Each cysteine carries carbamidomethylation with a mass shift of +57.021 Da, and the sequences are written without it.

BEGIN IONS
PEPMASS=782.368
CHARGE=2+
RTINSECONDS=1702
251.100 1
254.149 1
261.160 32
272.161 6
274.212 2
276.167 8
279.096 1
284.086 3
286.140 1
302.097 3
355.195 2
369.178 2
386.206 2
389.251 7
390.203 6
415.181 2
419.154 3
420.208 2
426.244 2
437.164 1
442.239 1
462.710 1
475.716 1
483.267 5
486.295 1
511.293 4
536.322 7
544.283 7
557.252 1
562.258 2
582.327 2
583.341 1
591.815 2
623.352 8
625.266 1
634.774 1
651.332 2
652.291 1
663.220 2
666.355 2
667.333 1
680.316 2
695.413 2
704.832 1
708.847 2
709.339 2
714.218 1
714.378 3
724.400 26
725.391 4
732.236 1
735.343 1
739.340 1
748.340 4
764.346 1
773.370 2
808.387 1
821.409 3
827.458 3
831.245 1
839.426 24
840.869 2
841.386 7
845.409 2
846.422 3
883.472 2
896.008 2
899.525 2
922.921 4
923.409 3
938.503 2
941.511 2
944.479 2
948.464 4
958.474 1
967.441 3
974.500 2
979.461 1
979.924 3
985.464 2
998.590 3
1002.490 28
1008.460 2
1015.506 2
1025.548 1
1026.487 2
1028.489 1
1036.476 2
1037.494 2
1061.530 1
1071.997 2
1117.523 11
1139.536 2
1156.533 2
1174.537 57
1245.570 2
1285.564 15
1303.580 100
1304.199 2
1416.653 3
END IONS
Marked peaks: y2 = 276.17; y3 = 389.25; y4 = 536.32; y5 = 623.35; y6 = 724.40; y7 = 839.43; y8 = 1002.49; y9 = 1117.52; y10 = 1174.54; y11 = 1303.58; y11(2+) = 652.29; y12 = 1416.65; b2 = 261.16; b3 = 390.20; y7-H2O = 821.41; y8-NH3 = 985.46; y10-H2O = 1156.53; y11-H2O = 1285.56; parent-H2O(2+) = 773.37; int. DY = 279.10; int. EGD-H2O = 284.09; int. EGD = 302.10; int. IEGD = 415.18
Putative peptide: FIEGDYDTSFLTR
Confidence: high
Alternatives: none close
Mods: none
Formula: C71H102N16O24
Calculated monoisotopic mass: 1562.7253 Da
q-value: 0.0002
Taxon: Myxococcus xanthus
Neutral mass: 1562.721 Da
Stretches of unproven order: T12-R13

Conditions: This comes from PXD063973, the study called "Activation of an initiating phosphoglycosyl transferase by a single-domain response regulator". organism=Myxococcus xanthus DK 1622. Cleaved with trypsin. The measurements used Orbitrap Exploris 480 as the mass spectrometer and HCD for fragmentation.